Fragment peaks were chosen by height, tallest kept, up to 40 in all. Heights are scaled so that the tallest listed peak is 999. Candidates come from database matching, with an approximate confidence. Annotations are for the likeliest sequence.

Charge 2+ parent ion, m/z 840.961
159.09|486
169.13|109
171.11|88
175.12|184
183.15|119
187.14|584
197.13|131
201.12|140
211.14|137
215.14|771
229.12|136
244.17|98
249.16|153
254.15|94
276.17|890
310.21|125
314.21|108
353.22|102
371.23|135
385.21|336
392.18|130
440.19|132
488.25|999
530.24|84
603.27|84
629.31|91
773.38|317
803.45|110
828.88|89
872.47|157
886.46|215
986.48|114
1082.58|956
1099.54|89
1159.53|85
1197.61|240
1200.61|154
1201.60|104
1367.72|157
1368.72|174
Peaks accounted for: y1 +R = 175.12 | y2 +T = 276.17 | y4 +PD = 488.25 | y5 +D = 603.27 | y7 +GL = 773.38 | y8 +L = 886.46 | y10 +PV = 1082.58 | y11 +D = 1197.61 | y13 +GL = 1367.72 | b2 +TL = 215.14 | b3 +V = 314.21 | b4 +G = 371.23 | b2-H2O = 197.13 | b4-H2O = 353.22 | a2 = 187.14 | GL internal = 171.11 | LD-CO internal = 201.12 | LD internal = 229.12 | PVL internal = 310.21 | VGLD internal = 385.21 | y13 isotope = 1368.72
Peptide: TLVGLDPVLGLDPDTR
Conf.: 0.99
Close rivals: none
Mods: none; Chemical formula: C74H125N19O25; Share of listed intensity explained: 73%; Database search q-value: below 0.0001; From protein: Membrane protein, putative (SPO0123, Q5LWS7); Location: 186-201; Taxon: Ruegeria pomeroyi; Neutral mass: 1679.907 Da; Residues the ladder does not order: T1-L2, P7-V8, G10-L11, P13-D14

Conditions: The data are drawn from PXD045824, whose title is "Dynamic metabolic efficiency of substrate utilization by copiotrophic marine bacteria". Organisms in this study: Alteromonas macleodii and Ruegeria pomeroyi DSS-3. The sample: strain: DSS-3; material: cells; medium: glucose + acetate. The protease used was trypsin. Data were collected on Orbitrap Fusion.